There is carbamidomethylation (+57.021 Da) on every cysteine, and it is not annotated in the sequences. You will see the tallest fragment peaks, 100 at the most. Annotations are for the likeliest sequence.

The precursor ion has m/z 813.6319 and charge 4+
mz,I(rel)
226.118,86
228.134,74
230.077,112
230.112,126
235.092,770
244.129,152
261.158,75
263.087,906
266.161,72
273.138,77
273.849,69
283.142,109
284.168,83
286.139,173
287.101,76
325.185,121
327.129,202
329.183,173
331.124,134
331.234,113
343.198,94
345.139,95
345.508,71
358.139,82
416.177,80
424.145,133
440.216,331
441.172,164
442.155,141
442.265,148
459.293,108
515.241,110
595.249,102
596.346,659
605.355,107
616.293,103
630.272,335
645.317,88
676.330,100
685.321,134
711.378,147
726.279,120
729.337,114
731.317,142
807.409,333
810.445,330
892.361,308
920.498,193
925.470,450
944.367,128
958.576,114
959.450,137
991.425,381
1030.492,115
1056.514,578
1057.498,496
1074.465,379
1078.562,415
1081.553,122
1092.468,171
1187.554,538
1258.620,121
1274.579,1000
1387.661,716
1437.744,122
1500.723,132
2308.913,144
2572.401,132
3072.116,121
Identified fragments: 331.234 is y3+, 459.293 is y4+, 596.346 is y5+, 711.378 is y6+, 810.445 is y7+, 925.470 is y8+, 1056.514 is y9+, 1187.554 is y10+, 1274.579 is y11+, 1387.661 is y12+, 1030.492 is y19++, 263.087 is b2+, 892.361 is b8+, 991.425 is b9+, 1092.468 is b10+, 442.265 is y4-NH3+, 1074.465 is b10-H2O+, 235.092 is a2+, 230.077 is internal ND, 230.112 is internal GAT, 244.129 is internal DK, 331.124 is internal TND, 343.198 is internal VDK, 345.139 is internal DGAT, 416.177 is internal DKDG
First choice: MMVDKDGDVTVTNDGATILSMMDVDHQIAK isolated at M+1 0.90
PTMs: none
Calculated monoisotopic mass: 3249.5026 Da
Share of listed intensity explained: 57%
Bonds covered: 15 of 29
Species: Homo sapiens

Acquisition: The sample was sourced from Homo sapiens. Sample conditions: material: colon mucosa biopsy; clinical group: rheumatoid arthritis, gastrointestinal healthy; method: label-free LC-MS/MS, Q Exactive Plus, positive DDA. The protease here was trypsin. MS2 fragmentation method: HCD.